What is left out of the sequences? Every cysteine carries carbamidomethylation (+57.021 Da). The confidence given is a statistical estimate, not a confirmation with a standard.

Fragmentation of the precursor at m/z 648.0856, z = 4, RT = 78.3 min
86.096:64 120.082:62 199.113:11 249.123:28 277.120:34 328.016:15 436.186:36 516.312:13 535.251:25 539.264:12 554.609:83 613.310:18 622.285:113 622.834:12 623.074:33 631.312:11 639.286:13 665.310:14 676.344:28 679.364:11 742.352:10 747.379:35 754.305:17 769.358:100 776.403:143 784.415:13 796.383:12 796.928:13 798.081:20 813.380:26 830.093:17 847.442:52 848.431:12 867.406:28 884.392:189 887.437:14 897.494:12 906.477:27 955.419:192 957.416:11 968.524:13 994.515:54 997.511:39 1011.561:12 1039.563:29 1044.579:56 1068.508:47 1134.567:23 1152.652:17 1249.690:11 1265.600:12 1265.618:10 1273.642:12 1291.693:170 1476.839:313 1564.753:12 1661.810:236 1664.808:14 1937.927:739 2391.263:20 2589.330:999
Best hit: TPGNIAAIRPMKDGVIADFSVCEK
P(correct): 90%
Mods: only the fixed ones
Molecular formula: C112H185N31O35S2
Monoisotopic mass: 2588.3091 Da
Mass error: +1.6 ppm
Matched intensity: 42%
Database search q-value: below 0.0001
Measured neutral mass: 2588.313 Da
Order taken from the database: G3-V15, C22-K24
Peak annotations:
436.186 → y3
535.251 → y4
622.285 → y5
769.358 → y6
884.392 → y7
955.419 → y8
1068.508 → y9
2391.263 → y22
830.093 → y23+++
2589.330 → prec
86.096 → imm L/I
120.082 → imm F

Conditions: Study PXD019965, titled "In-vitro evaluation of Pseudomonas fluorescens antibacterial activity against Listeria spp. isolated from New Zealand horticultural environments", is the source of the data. Organism of origin: Pseudomonas fluorescens. The sample: material: cells; medium: BHI broth; time: 24 h growth; extract: whole-cell lysate, tryptic digest. The digesting enzyme was trypsin. The instrument in this experiment was TripleTOF 6600.